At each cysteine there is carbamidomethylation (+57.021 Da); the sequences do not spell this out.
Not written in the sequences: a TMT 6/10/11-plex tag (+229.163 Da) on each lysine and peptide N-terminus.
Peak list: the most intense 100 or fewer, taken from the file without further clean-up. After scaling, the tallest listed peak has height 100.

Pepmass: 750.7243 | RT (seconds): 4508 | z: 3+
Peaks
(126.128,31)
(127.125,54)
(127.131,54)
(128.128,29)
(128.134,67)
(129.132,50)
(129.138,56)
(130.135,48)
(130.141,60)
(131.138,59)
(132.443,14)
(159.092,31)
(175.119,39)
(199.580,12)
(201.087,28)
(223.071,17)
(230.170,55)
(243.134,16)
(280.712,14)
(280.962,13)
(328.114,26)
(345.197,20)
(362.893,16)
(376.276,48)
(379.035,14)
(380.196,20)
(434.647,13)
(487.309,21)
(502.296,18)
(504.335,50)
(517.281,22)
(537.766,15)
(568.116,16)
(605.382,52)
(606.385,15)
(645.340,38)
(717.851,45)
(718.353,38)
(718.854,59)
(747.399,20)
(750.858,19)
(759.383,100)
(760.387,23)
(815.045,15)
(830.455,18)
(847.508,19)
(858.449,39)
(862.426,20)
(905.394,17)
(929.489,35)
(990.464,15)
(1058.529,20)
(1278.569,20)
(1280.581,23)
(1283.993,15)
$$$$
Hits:
1. AESQNVAEESELETQK (99%)
Modified residues: only the fixed ones; Elemental formula: C88[13C]8H158N22[15N]2O37; Theoretical neutral mass: 2249.1429 Da; Matched intensity: 65%; Protein match: WD repeat-containing protein 44 (Wdr44, Q6NVE8); Position in protein: 124-139; Organism: Mus musculus; Residues the ladder does not order: A1-S3, E9-E11, L12-E13
Fragment matches:
b5: 759.38
reporter: 128.13
reporter: 130.14
reporter: 131.14
reporter: 129.14
whole tag: 230.17
reporter: 127.13
reporter: 127.13
y3: 605.38
reporter: 129.13
y2: 504.34
reporter: 130.14
y1: 376.28
b6: 858.45
b4: 645.34
b7: 929.49
reporter: 126.13
reporter: 128.13
int. AE: 201.09
b5 isotope: 760.39
b3: 517.28
y2-NH3: 487.31
b8: 1058.53
y5: 847.51
a6: 830.46
int. EL: 243.13
y3 isotope: 606.39

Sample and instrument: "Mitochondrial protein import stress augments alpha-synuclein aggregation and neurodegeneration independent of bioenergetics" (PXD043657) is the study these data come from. Material from Mus musculus was analysed. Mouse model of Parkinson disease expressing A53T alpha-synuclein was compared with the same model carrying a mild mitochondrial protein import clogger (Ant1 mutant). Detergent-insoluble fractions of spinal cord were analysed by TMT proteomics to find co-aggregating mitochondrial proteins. Peptides were generated by digestion with trypsin. The measurements were made on Orbitrap Fusion Lumos.